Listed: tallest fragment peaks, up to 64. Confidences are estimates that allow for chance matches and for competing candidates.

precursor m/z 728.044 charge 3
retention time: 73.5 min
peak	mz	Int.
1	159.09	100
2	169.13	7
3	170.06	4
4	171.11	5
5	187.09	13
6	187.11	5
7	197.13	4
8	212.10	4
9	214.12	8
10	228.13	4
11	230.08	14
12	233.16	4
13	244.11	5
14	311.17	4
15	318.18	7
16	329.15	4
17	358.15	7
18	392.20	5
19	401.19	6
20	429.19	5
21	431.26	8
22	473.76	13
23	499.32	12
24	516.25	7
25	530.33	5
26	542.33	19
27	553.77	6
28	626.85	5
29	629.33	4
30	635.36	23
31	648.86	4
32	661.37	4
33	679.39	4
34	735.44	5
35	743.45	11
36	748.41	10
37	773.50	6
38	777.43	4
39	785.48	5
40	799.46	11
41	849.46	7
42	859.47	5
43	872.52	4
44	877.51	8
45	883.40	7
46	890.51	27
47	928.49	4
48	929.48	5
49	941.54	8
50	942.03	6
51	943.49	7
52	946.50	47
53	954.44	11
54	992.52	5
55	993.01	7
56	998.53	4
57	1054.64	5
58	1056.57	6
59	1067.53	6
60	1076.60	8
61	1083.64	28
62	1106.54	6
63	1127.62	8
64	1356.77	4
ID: GSIKIPFFWC(cam)PTSMVINGK
Conf.: near certain, 99%
Also possible: none close
Calculated mass: 2181.1115 Da; Share of listed intensity explained: 49%; Bond coverage: 11 of 18; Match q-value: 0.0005; Protein match: Trans-1,2-dihydrobenzene-1,2-diol dehydrogenase (PSYICH_LOCUS4886, A0A9P0CIA7); Position in protein: 245-263; Precursor neutral mass: 2181.110 Da; Order not shown by the fragments: G1-I5, P6-F7, N17-K19
Peak labels: 318.18 y3, 431.26 y4, 530.33 y5, 661.37 y6, 748.41 y7, 849.46 y8, 946.50 y9, 473.76 y9++, 1106.54 y10, 553.77 y10++, 499.32 b5, 743.45 b7, 890.51 b8, 1076.60 b9, 187.11 y2-NH3, 928.49 y9-H2O, 929.48 y9-NH3, 228.13 internal IN, 392.20 internal PFF, 516.25 internal PTSMV, 159.09 imm. W

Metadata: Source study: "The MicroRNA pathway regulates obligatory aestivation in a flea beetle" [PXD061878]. Sample: Psylliodes chrysocephalus. Recorded for this sample: material: whole body, adult females (pool of 4). The protein sample was treated with trypsin for digestion. Instrument and fragmentation method: Q Exactive, HCD.